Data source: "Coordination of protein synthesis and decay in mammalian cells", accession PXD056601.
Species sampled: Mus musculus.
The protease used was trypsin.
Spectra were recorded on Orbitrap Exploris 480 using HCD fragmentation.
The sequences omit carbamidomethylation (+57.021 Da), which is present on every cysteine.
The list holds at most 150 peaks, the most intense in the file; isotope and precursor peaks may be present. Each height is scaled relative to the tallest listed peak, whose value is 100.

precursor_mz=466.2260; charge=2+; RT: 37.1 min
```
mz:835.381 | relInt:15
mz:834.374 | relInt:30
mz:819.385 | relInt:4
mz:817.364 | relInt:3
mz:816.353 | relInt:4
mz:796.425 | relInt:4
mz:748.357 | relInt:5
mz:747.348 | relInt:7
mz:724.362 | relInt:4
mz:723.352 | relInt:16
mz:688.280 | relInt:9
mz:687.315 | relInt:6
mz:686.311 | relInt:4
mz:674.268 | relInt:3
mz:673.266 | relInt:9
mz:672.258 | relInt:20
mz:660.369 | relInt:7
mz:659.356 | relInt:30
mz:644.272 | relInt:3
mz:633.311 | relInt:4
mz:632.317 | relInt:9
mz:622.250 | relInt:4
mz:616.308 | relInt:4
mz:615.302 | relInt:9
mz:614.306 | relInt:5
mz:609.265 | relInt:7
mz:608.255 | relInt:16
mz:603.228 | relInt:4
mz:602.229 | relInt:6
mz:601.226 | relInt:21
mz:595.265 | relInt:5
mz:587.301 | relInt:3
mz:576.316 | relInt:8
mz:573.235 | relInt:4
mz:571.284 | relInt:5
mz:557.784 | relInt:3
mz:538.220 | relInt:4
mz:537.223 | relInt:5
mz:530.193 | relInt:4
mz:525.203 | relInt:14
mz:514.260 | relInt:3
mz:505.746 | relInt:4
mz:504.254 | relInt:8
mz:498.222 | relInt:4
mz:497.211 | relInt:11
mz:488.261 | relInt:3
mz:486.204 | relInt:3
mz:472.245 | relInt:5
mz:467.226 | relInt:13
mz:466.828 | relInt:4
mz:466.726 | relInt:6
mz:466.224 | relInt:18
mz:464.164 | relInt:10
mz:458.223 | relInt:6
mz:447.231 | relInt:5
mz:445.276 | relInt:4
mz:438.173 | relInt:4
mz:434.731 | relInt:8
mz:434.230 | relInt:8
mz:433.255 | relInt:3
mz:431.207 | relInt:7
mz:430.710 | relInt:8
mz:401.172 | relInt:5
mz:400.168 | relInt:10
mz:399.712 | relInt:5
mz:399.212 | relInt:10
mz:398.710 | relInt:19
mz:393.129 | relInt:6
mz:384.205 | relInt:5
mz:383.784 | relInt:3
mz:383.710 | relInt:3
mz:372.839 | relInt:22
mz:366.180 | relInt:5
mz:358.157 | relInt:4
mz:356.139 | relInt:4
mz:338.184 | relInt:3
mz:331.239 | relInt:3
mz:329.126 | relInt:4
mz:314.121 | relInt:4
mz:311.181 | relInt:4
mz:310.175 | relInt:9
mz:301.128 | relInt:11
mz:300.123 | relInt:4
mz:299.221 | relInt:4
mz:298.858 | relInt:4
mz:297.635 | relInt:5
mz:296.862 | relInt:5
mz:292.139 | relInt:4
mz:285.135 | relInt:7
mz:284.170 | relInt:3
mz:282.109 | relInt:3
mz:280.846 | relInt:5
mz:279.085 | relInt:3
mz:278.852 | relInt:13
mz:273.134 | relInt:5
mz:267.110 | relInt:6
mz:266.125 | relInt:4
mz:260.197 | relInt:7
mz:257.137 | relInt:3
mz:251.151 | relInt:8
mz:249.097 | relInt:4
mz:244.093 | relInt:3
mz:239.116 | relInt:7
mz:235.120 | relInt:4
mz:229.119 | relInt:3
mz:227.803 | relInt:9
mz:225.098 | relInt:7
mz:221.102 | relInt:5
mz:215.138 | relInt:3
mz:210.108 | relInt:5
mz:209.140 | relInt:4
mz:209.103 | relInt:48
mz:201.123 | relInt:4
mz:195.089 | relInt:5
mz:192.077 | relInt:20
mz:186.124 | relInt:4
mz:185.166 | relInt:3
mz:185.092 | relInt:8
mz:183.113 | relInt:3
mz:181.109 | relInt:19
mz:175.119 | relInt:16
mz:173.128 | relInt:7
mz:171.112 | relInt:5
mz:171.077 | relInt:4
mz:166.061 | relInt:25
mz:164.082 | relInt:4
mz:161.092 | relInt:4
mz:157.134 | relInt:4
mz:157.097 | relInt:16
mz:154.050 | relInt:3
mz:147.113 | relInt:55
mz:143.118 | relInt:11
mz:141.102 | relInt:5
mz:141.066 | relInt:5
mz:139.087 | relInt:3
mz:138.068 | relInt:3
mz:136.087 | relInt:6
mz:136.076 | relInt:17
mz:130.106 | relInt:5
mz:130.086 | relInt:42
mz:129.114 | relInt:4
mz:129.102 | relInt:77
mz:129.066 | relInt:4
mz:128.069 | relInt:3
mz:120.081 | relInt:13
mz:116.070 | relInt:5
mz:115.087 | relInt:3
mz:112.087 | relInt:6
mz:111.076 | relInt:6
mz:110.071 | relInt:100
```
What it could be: {"AHM(ox)MNAIK": "high, 99%"}
Modified residues: oxidation on M3; Formula: C38H66N12O11S2; Error: -4.4 ppm; Explained intensity: 43%; Backbone bonds with an ion: 7 of 7; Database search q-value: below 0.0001; Protein match: Probable rRNA-processing protein EBP2 (Ebna1bp2, Q9D903); Residues: 193-200; Residues whose order the peaks leave open: none
What each peak is: y1 at 147.113; y2 at 260.197; y4 at 445.276; y5 at 576.316; y6 at 723.352; y7++ at 430.710; b2 at 209.103; b3 at 356.139; b4++ at 244.093; b5 at 601.226; b6 at 672.258; y1-H2O at 129.102; y1-NH3 at 130.086; y6-CH4SO at 659.356; y7-CH4SO++ at 398.710; b3-CH4SO at 292.139; b5-CH4SO at 537.223; a2 at 181.109; prec-CH4SO++ at 434.230; internal-M(ox)MNA at 464.164; immonium H at 110.071; immonium H isotope at 111.076; y1-H2O isotope at 130.106; b2 isotope at 210.108; y7-CH4SO++ isotope at 399.212; y7-CH4SO++ 2nd isotope at 399.712; y7++ isotope at 431.207; prec-CH4SO++ isotope at 434.731; b5 isotope at 602.229; b5 2nd isotope at 603.228; b6 isotope at 673.266; b6 2nd isotope at 674.268; y6 isotope at 724.362